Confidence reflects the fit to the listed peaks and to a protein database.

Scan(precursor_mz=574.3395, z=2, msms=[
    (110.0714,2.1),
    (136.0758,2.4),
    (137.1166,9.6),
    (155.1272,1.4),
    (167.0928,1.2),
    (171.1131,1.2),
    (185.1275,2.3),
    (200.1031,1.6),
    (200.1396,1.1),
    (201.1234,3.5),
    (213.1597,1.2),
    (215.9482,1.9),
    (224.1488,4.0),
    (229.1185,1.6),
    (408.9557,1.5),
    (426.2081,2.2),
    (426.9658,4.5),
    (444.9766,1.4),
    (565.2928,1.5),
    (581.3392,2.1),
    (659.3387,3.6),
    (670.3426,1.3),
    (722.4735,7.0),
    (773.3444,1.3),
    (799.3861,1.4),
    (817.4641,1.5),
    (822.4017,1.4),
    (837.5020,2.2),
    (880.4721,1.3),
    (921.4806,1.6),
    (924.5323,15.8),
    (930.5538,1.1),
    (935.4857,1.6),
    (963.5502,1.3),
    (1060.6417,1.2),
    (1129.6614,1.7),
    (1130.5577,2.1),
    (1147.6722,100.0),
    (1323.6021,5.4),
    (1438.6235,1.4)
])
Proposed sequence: SK[+8.0142]SDPIMLLK[+8.0142]
Conf.: almost certain, 99%
Lower-ranked matches: nothing close
Mass error: -0.8 ppm
Intensity explained: 71%
Cleavages seen: 6 of 9
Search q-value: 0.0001
Source protein: Pyruvate dehydrogenase E1 component subunit alpha, somatic form, mitochondrial (PDHA1, P08559)
Organism: Homo sapiens
Neutral mass: 1146.664 Da
Residues the ladder does not order: P5-L8
Matched peaks: parent = 1147.67, y(8) = 924.53, y(1)-H2O = 137.12, y(6) = 722.47, b(2) = 224.15, y(7) = 837.50, b(4) = 426.21, y(1) = 155.13, b(8) = 880.47, y(9) = 1060.64

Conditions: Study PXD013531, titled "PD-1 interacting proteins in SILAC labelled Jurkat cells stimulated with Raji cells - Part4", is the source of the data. The sample originates from Homo sapiens. The sample: strain: Jurkat T cells with heavy-labelled Raji B cells; material: PD-1-OST affinity-purified complexes from cell lysate; extract: Strep-Tactin affinity purification. Cleaved with trypsin. MS used: Orbitrap Fusion Lumos. Fragment peaks have been charge-reduced to 1+ wherever their charge could be determined.